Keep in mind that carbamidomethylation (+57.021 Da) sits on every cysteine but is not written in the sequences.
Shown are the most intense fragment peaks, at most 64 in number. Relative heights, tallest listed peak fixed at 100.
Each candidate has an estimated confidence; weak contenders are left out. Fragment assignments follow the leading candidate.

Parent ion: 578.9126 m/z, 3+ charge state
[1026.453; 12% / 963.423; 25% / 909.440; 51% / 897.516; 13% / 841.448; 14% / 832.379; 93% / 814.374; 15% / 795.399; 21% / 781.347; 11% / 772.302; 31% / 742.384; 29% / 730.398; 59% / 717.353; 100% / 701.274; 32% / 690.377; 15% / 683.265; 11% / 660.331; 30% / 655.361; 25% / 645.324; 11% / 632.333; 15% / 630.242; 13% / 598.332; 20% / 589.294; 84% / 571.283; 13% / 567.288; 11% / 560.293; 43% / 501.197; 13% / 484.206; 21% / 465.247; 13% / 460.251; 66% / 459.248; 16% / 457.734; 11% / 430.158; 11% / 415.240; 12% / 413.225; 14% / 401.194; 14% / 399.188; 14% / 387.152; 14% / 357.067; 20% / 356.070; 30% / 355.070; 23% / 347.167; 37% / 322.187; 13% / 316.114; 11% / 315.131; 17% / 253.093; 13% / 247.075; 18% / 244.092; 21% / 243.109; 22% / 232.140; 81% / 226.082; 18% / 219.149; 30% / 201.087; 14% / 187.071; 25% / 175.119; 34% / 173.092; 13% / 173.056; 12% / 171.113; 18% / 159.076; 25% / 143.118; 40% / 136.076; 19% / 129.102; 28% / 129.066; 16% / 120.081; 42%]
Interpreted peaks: y_1+ = 175.119 | y_2+ = 232.140 | y_3+ = 347.167 | y_4+ = 460.251 | y_5+ = 589.294 | y_6+ = 660.331 | y_7+ = 717.353 | y_8+ = 832.379 | y_9+ = 963.423 | b_2+ = 187.071 | b_3+ = 315.131 | b_4+ = 430.158 | b_5+ = 501.197 | b_6+ = 630.242 | b_7+ = 701.274 | y_5-H2O+ = 571.283 | y_8-H2O+ = 814.374 | b_7-H2O+ = 683.265 | a_2+ = 159.076 | internal GA = 129.066 | internal DG = 173.056 | internal AE-CO = 173.092 | internal AE = 201.087 | internal QD = 244.092 | internal MD = 247.075 | internal DAE = 316.114 | internal DAEA = 387.152
Putative peptide: DAQDAEAAMDGAELDGR (confident, 99%)
Chemical formula: C67H107N21O31S
From protein: Serine/arginine-rich splicing factor 8 (SRSF8, Q9BRL6)
Location: 67-83
Organism: Homo sapiens
Measured neutral mass: 1733.716 Da
Residues the ladder does not order: D1-A2

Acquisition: This one is from Homo sapiens. The sample: strain: HEK293T; material: cells. Cleavage enzyme: trypsin. Fragmentation was carried out by HCD.